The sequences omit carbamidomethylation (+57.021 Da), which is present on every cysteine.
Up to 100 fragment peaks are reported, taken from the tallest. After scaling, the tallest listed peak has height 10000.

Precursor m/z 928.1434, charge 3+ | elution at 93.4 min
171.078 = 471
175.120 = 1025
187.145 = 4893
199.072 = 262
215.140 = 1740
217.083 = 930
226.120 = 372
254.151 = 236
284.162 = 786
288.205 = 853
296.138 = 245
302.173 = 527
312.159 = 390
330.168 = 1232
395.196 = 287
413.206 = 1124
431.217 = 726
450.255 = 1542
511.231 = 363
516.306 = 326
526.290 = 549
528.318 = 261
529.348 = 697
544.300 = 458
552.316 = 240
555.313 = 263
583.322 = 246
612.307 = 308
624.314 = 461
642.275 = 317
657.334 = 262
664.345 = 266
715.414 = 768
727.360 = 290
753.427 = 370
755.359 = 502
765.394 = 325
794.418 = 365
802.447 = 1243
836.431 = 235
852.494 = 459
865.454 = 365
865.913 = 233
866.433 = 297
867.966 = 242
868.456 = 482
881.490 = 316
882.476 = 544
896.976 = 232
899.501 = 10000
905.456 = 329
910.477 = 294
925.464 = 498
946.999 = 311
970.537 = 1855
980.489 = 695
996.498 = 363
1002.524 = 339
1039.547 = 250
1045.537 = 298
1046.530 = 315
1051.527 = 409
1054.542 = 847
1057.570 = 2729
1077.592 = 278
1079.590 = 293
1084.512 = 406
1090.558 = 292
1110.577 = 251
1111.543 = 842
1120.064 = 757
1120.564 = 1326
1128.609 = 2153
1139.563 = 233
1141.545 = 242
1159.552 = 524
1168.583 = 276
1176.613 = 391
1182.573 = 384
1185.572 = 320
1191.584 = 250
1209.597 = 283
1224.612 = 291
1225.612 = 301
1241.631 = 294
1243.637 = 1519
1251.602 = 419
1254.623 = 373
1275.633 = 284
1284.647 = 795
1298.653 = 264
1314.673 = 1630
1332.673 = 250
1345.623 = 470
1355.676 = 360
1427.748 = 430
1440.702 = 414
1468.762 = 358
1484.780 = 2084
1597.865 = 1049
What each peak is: 175.120 y1+, 187.145 a2+, 199.072 SE-H2O internal, 215.140 b2+, 217.083 SE internal, 284.162 b3-H2O+, 288.205 y2+, 296.138 TGH internal, 302.173 b3+, 312.159 LSE-H2O internal, 330.168 LSE internal, 413.206 b4-H2O+, 431.217 b4+, 450.255 y8++, 516.306 a5+, 526.290 b5-H2O+, 529.348 y4+, 544.300 b5+, 612.307 PSGEQL internal, 657.334 b6-H2O+, 715.414 y6+, 802.447 y7+, 867.966 y17++, 881.490 y8-H2O+, 882.476 y8-NH3+, 899.501 y8+, 946.999 y19++, 970.537 y9+, 1002.524 y20-NH3++, 1045.537 y21-H2O++, 1054.542 y21++, 1057.570 y10+, 1120.064 y22++, 1120.564 y22++ iso1, 1128.609 y11+, 1176.613 y23++, 1182.573 b24-H2O++, 1185.572 b11+, 1191.584 b24++, 1243.637 y12+, 1275.633 y25-H2O++, 1284.647 y25++, 1298.653 b12+, 1314.673 y13+, 1332.673 y26-NH3++, 1355.676 b13+, 1427.748 y14+, 1468.762 b14+, 1484.780 y15+, 1597.865 y16+
Possible identities:
1) TLSELMSQTGHLGLAN[+0.9840]ASAPSGEQLLR (confidence 0.99)
Molecular formula: C117H196N34O42S; Mass error: +4.2 ppm; Matched intensity: 75%; Taxon: Homo sapiens; Observed mass: 2781.408 Da; Stretches of unproven order: T1-L2, S7-Q8, T9-G10, G22-E23

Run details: Species of origin: Homo sapiens. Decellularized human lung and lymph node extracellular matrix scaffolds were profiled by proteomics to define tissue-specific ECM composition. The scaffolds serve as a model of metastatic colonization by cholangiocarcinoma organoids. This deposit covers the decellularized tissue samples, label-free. Recorded for this sample: material: decellularized lung tissue. Proteins were cut into peptides with trypsin. Data were collected with HCD fragmentation on Orbitrap Fusion Lumos.